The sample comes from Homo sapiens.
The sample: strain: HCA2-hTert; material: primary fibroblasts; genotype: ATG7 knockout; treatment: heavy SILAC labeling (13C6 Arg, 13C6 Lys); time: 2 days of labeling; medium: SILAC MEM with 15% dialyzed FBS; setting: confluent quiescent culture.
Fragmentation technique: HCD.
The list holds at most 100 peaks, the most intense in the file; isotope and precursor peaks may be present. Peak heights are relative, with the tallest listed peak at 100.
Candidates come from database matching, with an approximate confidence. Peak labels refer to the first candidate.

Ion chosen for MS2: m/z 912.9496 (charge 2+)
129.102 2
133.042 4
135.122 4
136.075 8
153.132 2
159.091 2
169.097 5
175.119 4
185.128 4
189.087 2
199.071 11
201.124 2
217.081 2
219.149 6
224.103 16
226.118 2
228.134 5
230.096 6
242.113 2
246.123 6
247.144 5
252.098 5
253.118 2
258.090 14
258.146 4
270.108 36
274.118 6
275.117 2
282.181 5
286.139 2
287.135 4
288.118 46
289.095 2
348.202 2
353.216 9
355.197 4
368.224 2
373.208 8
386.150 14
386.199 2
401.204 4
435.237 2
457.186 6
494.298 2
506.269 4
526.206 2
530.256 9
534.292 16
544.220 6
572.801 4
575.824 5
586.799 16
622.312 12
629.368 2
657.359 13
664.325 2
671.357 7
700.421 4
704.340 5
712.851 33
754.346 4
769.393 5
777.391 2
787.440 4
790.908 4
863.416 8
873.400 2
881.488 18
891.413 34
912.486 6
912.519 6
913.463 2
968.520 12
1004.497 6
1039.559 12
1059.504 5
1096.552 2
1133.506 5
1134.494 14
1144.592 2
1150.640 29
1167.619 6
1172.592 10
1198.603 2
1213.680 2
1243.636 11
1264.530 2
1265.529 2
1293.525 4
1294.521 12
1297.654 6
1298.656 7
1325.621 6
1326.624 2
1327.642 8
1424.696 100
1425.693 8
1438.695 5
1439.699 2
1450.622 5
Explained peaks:
mz,ion
133.042,Imm-C(cam)
136.075,Imm-Y
169.097,PA internal
185.128,AL internal
189.087,a2
199.071,b2-H2O
217.081,b2
230.096,PC[+57.0215]-CO internal
253.118,y2
258.090,PC[+57.0215] internal
270.108,b3-H2O
282.181,ALP internal
287.135,QAS internal
288.118,b3
289.095,C[+57.0215]Q internal
348.202,PLH internal
353.216,PALA internal
373.208,a4
386.150,PC[+57.0215]Q internal
401.204,b4
435.237,SPLH internal
457.186,PC[+57.0215]QA internal
534.292,y5
544.220,PC[+57.0215]QAS internal
664.325,y12²⁺
704.340,y13-NH3²⁺
712.851,y13²⁺
769.393,y14²⁺
881.488,y8
968.520,y9
1039.559,y10
1167.619,y11
1327.642,y12
1424.696,y13
1425.693,y13 iso1
Proposed peptide: ESALPC[+57.0215]QASPLHPALAY (very strong)
Mods: carbamidomethylation on C6
Formula: C81H125N21O25S
Mass error: -1.6 ppm
Intensity explained: 53%
Organism: Homo sapiens
Order taken from the database: E1-S2, P10-H12, P13-L15, A16-Y17